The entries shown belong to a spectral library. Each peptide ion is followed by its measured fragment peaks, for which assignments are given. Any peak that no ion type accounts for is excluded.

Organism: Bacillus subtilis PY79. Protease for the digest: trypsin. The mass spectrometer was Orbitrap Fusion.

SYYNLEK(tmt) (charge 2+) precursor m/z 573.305
136.076	100	imm(Y)
200.140	6	NL-CO internal
223.108	97	a2
228.135	4	NL internal
230.171	62	tag ion
233.092	11	b2-H2O
250.119	4	YN-CO internal
251.103	21	b2
278.114	20	YN internal
376.276	85	y1
396.157	3	b3-H2O
414.167	4	b3
487.309	15	y2-H2O
505.319	86	y2
618.404	51	y3
715.420	17	y4-NH3
732.447	44	y4
878.483	10	y5-NH3
895.509	18	y5
Posterior probability: 0.99

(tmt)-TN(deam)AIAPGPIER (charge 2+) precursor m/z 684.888
102.055	5	imm(E)
158.093	5	y1-NH3
175.120	31	y1
226.119	4	APG internal
230.171	60	tag ion
303.224	7	a1
331.219	10	b1
365.219	5	PGPI internal
446.247	67	b2
497.275	5	y4-NH3
517.284	13	b3
630.369	12	b4
651.350	16	y6-NH3
668.377	17	y6
701.407	19	b5
722.388	4	y7-NH3
739.414	9	y7
852.498	6	y8
855.481	15	b7
923.535	100	y9
1021.538	4	y10-NH3
1038.563	24	y10
Posterior probability: 0.99

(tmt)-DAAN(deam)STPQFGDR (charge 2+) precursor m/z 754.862
112.087	5	imm(R-NH3)
120.081	10	imm(F)
158.093	8	y1-NH3
175.119	46	y1
226.119	25	PQ internal
230.171	55	tag ion
273.120	5	y2-NH3
345.198	41	b1
373.188	5	PQF internal
388.241	13	a2
416.236	23	b2
459.278	8	a3
477.211	8	y4-NH3
487.273	23	b3
494.238	6	y4
545.238	10	PQFGD internal
602.301	57	b4
671.322	5	b5-H2O
689.334	16	b5
702.323	12	y6-NH3
719.350	19	y6
762.383	6	a6
772.370	11	b6-H2O
790.381	21	b6
889.419	6	y8-H2O
907.430	100	y8
987.498	5	a8
1005.430	5	y9-NH3
1015.493	6	b8
1022.456	19	y9
1093.495	5	y10
1164.532	17	y11
Posterior probability: 0.99

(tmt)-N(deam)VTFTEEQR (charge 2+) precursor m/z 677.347
120.081	11	imm(F)
158.093	9	y1-NH3
175.119	47	y1
230.171	72	tag ion
286.152	13	y2-NH3
303.178	44	y2
345.198	100	b1
432.221	11	y3
444.267	17	b2
527.307	6	b3-H2O
545.315	20	b3
664.389	8	a4
692.383	18	b4
765.436	6	a5
775.423	13	b5-H2O
793.430	13	b5
809.378	7	y6
894.476	10	a6
910.428	10	y7
922.474	15	b6
991.481	8	y8-H2O
1009.497	84	y8
1051.517	11	b7
Posterior probability: 0.99

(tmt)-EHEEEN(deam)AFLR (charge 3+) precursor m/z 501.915
102.055	26	imm(E)
110.071	37	imm(H)
120.081	12	imm(F)
158.093	11	y1-NH3
175.119	45	y1
230.171	69	tag ion
271.177	10	y2-NH3
288.204	8	y2
331.219	13	a1
359.214	52	b1
435.273	14	y3
468.278	70	a2
496.274	100	b2
506.311	57	y4
597.321	18	a3
621.338	32	y5
625.317	43	b3
750.381	17	y6
754.359	22	b4
879.423	9	y7
883.403	8	b5
Posterior probability: 0.99